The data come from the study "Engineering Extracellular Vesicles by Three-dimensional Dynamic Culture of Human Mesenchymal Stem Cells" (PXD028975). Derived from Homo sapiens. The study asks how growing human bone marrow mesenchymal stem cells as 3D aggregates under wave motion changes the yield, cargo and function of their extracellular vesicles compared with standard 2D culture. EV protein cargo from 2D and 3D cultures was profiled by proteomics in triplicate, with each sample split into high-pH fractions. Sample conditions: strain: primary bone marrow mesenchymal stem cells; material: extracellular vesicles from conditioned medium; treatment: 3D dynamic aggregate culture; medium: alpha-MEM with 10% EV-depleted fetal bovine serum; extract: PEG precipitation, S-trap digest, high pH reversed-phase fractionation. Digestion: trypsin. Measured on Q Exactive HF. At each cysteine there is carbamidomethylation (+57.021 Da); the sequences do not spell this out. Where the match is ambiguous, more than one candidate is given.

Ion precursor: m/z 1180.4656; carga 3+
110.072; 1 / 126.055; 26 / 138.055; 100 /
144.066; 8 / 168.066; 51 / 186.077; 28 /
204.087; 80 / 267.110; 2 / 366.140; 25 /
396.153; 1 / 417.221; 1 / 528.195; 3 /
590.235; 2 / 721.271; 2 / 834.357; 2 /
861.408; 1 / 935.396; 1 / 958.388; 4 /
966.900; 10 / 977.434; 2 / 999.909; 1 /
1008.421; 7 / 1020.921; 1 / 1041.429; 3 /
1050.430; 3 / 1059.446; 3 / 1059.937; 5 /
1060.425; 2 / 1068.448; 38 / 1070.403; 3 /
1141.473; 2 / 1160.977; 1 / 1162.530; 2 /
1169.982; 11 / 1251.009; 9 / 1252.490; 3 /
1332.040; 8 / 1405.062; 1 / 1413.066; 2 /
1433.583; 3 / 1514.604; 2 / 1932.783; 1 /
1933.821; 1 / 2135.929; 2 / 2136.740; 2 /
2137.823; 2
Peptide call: HEEGHMLN(HexNAc4Hex4Fuc1)CTCFGQGR
Match probability: 0.90
Mods: an N-glycan of composition HexNAc4Hex4Fuc1 on N8; Elemental formula: C139H219N31O70S3; Theoretical neutral mass: 3538.3692 Da; Error: +1.6 ppm; From protein: Fibronectin (FN1, P02751); Species: Homo sapiens; Observed mass: 3538.375 Da; Order not shown by the fragments: H1-E2, G4-H5, N8-F12, G13-R16
Assignments:
- HexNAc fragment oxonium, 138.055
- HexNAc oxonium, 204.087
- HexNAc-2H2O oxonium, 168.066
- Y1 2+, 1068.448
- HexNAc-H2O oxonium, 186.077
- HexHexNAc oxonium, 366.140
- Y2 2+, 1169.982
- Y0 2+, 966.900
- Y3 2+, 1251.009
- Y4 2+, 1332.040
- HexNAc fragment oxonium, 144.066
- Hex2HexNAc oxonium, 528.195
- Y1+Fuc 2+, 1141.473
- b7, 834.357
- b5, 590.235
- Y5 2+, 1413.066
- b2, 267.110
- b6, 721.271
- y4, 417.221
- imm. H, 110.072
- b3, 396.153
- Y0, 1932.783